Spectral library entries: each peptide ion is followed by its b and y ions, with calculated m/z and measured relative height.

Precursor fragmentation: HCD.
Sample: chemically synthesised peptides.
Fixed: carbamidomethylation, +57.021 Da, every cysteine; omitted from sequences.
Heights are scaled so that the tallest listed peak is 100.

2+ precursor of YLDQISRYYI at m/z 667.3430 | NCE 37
(132.102 8) [y1]
(277.155 27) [b2]
(295.165 9) [y2]
(392.182 13) [b3]
(520.240 3) [b4]
(614.330 9) [y4]
(701.362 63) [y5]
(814.446 39) [y6]
(876.457 21) [b7]
(942.504 54) [y7]
(1039.521 12) [b8]
(1057.531 100) [y8]
(1170.615 18) [y9]

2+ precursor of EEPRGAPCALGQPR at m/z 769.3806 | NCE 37
(175.119 6) [y1]
(259.092 3) [b2]
(272.172 9) [y2]
(449.732 6) [y8++]
(457.252 3) [y4]
(484.716 2) [b9++]
(512.246 5) [b4]
(570.336 2) [y5]
(591.812 2) [y11++]
(640.338 100) [y12++]
(641.373 2) [y6]
(704.859 5) [y13++]
(898.456 27) [y8]
(968.425 7) [b9]
(969.493 5) [y9]
(1026.515 21) [y10]
(1081.510 3) [b10]
(1138.531 6) [b11]
(1266.590 7) [b12]

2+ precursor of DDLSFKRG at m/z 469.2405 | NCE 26
(231.061 26) [b2]
(232.140 7) [y2]
(254.156 1) [y4++]
(297.672 13) [y5++]
(344.145 14) [b3]
(354.214 100) [y6++]
(360.235 13) [y3]
(411.727 46) [y7++]
(431.177 7) [b4]
(431.725 6) [b7++]
(507.304 34) [y4]
(594.336 95) [y5]
(707.420 19) [y6]
(822.447 1) [y7]

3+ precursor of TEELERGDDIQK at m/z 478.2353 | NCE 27
(147.113 7) [y1]
(231.098 22) [b2]
(275.171 3) [y2]
(360.140 3) [b3]
(379.688 1) [b6++]
(388.255 4) [y3]
(416.220 4) [y7++]
(480.741 7) [y8++]
(503.282 2) [y4]
(523.225 1) [b9++]
(537.283 19) [y9++]
(601.804 100) [y10++]
(618.309 1) [y5]
(666.326 35) [y11++]
(675.331 1) [y6]
(1045.443 1) [b9]
(1158.527 1) [b10]

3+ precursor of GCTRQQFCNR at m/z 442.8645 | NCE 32
(175.119 22) [y1]
(218.059 9) [b2]
(225.100 3) [y3++]
(238.108 4) [b4++]
(289.162 7) [y2]
(449.193 36) [y3]
(504.743 15) [y7++]
(555.267 100) [y8++]
(596.261 21) [y4]
(724.320 4) [y5]
(731.325 5) [b6]
(852.378 5) [y6]

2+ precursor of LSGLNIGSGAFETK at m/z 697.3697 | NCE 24
(147.113 5) [y1]
(201.123 13) [b2]
(248.160 15) [y2]
(258.145 17) [b3]
(371.229 12) [b4]
(377.203 6) [y3]
(455.237 1) [y9++]
(485.272 23) [b5]
(512.259 2) [y10++]
(524.271 7) [y4]
(568.801 2) [y11++]
(595.309 3) [y5]
(597.312 4) [y12++]
(598.356 19) [b6]
(640.828 7) [y13++]
(652.330 12) [y6]
(655.377 2) [b7]
(739.362 14) [y7]
(796.384 100) [y8]
(799.431 1) [b9]
(870.468 1) [b10]
(909.468 23) [y9]
(1017.536 1) [b11]
(1023.511 33) [y10]
(1136.595 2) [y11]
(1146.579 1) [b12]
(1193.616 9) [y12]
(1247.627 1) [b13]
(1280.648 3) [y13]

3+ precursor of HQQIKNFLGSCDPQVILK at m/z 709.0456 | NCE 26
(147.113 18) [y1]
(260.197 31) [y2]
(266.125 31) [b2]
(373.281 17) [y3]
(375.206 4) [b6++]
(394.183 14) [b3]
(448.741 26) [b7++]
(472.349 4) [y4]
(486.763 4) [y8++]
(505.283 40) [b8++]
(507.267 36) [b4]
(533.793 4) [b9++]
(577.309 4) [b10++]
(615.332 5) [y11++]
(635.362 17) [b5]
(657.325 12) [b11++]
(697.461 84) [y6]
(714.838 81) [b12++]
(749.405 4) [b6]
(809.935 4) [y14++]
(812.488 17) [y7]
(827.394 27) [b14++]
(866.477 5) [y15++]
(876.928 35) [b15++]
(896.474 4) [b7]
(930.506 29) [y16++]
(933.470 34) [b16++]
(972.518 22) [y8]
(990.012 13) [b17++]
(994.535 38) [y17++]
(1059.550 22) [y9]
(1116.572 100) [y10]
(1229.656 15) [y11]

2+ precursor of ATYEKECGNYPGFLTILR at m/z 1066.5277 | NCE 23
(175.119 27) [y1]
(288.203 13) [y2]
(401.287 9) [y3]
(465.198 16) [b4]
(502.335 20) [y4]
(593.293 15) [b5]
(615.419 12) [y5]
(722.336 30) [b6]
(819.509 4) [y7]
(834.432 30) [y14++]
(882.366 20) [b7]
(898.954 15) [y15++]
(916.561 100) [y8]
(980.485 21) [y16++]
(1053.431 12) [b9]
(1079.625 22) [y9]
(1193.668 8) [y10]
(1216.494 46) [b10]
(1250.689 21) [y11]
(1410.720 30) [y12]
(1539.762 19) [y13]

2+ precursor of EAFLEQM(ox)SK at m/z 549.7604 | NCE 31
(147.113 4) [y1]
(201.087 32) [b2]
(234.145 8) [y2]
(319.644 1) [y5++]
(348.155 15) [b3]
(376.186 9) [y6++]
(381.180 18) [y3]
(449.721 9) [y7++]
(461.239 1) [b4]
(485.239 1) [y8++]
(509.239 31) [y4]
(590.282 1) [b5]
(638.281 100) [y5]
(751.365 55) [y6]
(898.434 22) [y7]
(969.471 2) [y8]

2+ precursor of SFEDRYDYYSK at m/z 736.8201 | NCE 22
(147.113 34) [y1]
(234.145 80) [y2]
(235.108 7) [b2]
(397.208 21) [y3]
(479.177 9) [b4]
(497.735 27) [y7++]
(555.249 38) [y8++]
(560.271 100) [y4]
(619.770 7) [y9++]
(620.251 6) [b9++]
(635.278 5) [b5]
(663.767 7) [b10++]
(675.298 6) [y5]
(798.342 6) [b6]
(838.362 5) [y6]
(913.369 97) [b7]
(994.463 17) [y7]
(1076.432 34) [b8]
(1238.532 5) [y9]
(1239.495 72) [b9]
(1326.527 46) [b10]